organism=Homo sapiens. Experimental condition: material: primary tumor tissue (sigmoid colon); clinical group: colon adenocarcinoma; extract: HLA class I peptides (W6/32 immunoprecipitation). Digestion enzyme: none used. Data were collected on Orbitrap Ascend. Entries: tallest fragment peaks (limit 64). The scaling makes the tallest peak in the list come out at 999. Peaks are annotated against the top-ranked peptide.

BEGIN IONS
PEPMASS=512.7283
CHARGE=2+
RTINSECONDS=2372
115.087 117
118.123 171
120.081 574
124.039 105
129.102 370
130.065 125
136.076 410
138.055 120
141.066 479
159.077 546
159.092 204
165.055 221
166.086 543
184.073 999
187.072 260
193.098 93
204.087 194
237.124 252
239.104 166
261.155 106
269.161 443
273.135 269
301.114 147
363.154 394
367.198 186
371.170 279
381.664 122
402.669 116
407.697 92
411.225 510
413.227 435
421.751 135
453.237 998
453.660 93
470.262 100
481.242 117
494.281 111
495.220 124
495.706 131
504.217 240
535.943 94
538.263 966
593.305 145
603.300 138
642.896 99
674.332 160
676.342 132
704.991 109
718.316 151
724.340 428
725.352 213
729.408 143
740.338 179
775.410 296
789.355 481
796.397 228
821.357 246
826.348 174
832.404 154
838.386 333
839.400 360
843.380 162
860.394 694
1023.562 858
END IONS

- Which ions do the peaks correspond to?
  538.263 [y5]; 159.077 [a2]; 724.340 [y6]; 136.076 [immonium Y]; 838.386 [y7]; 187.072 [b2]; 821.357 [y7-NH3]; 504.217 [prec-NH3(2+)]; 159.092 [immonium W]; 367.198 [y3]; 826.348 [b8-NH3]; 239.104 [y2]; 843.380 [b8]; 301.114 [b3]; 481.242 [y4]

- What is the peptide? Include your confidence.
  GENWGNKGY
Est. probability: 0.99